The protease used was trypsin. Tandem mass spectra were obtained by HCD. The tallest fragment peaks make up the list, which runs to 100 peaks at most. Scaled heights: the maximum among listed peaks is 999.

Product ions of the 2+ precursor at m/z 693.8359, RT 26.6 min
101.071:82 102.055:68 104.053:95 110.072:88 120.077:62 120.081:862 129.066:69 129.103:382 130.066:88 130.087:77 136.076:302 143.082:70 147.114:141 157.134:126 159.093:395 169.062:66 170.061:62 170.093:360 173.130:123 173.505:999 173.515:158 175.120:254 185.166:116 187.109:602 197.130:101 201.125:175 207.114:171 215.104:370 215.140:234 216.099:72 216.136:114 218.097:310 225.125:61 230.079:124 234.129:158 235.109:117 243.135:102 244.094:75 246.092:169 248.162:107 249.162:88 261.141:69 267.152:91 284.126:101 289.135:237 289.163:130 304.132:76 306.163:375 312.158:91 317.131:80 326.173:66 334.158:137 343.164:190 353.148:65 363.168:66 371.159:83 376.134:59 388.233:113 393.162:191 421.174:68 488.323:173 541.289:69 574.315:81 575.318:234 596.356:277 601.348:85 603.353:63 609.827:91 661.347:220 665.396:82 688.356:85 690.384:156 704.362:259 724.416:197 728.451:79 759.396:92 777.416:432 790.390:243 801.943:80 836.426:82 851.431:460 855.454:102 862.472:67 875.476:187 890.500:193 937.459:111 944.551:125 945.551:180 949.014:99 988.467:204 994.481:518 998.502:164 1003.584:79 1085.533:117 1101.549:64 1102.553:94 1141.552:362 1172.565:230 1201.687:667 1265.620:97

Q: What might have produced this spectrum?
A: DVSSFFESAIER, 0.99

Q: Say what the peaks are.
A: 102.055 Imm-E, 120.081 Imm-F, 175.120 y1, 187.109 a2, 215.104 b2, 284.126 b3-H2O, 371.159 b4-H2O, 575.318 y5, 704.362 y6, 851.431 y7, 998.502 y8, 1085.533 y9, 1172.565 y10

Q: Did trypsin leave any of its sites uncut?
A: Zero.